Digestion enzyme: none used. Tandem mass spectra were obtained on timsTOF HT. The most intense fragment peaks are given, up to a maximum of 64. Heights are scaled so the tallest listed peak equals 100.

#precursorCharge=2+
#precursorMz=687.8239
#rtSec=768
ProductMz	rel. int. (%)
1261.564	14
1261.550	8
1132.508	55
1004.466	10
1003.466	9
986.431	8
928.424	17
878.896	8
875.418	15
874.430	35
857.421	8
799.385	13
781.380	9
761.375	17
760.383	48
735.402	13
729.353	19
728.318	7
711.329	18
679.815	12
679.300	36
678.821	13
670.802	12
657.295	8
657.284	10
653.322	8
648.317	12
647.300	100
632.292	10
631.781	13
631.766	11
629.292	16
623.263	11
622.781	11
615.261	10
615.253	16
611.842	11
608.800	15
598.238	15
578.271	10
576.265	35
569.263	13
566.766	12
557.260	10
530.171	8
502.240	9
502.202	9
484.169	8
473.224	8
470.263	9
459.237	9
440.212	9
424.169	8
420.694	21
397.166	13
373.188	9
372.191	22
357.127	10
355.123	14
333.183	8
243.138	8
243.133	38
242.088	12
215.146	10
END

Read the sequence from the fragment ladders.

The precursor has m/z 687.8239 and charge 2+, which gives a neutral mass of 1373.633 Da.

Start at 19.018 (water plus a proton) and follow the y series from the C-terminus:
y? 333.183: +314.165 = perhaps K + W (order unknown)
y? 576.265: +243.082 = perhaps D + Q, or E + N, or G + W (order unknown)
y? 647.300: +71.035 = A
y? 760.383: +113.083 = L/I
y? 874.430: +114.047 = N
y? 1003.466: +129.036 = E
y? 1132.508: +129.042 = E
y? 1261.550: +129.042 = E
Remaining mass between the last y ion and MH+: 113.09 = L/I

Reading the b ions from the N-terminus, with a proton (1.007) as the start:
b2 243.133: +242.126 = perhaps E + L/I, or K + N (order unknown)
b? 615.261: +372.128 = an open gap
b? 799.385: +184.124 = perhaps A + L/I (order unknown)
b? 928.424: +129.039 = E

Given the precursor mass, the b ion at 928.424 and the y ion at 333.183 break bonds that are 114.04 apart: N

Reading, N- to C-terminus: LEEENLAEN<gap 314.165> (unresolved stretches are given as masses). Read L as L or I.

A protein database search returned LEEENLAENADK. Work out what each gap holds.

314.165 = ADK (calculated 314.159)
Its calculated mass is 1373.631 Da, and the precursor gives 1373.633.

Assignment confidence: 99%
Fragment ions:
- 647.300: y6
- 1132.508: y10
- 760.383: y7
- 243.133: b2
- 679.300: p-NH3²⁺
- 576.265: y5
- 874.430: y8
- 711.329: b6-NH3
- 928.424: b8
- 629.292: y6-H2O
- 598.238: b5-NH3
- 678.821: p-H2O²⁺
- 799.385: b7
- 566.766: y10²⁺
- 615.261: b5
- 1004.466: y9 iso1
- 781.380: b7-H2O
- 502.240: y9²⁺
- 1003.466: y9
- 1261.550: y11
- 986.431: y9-NH3
- 333.183: y3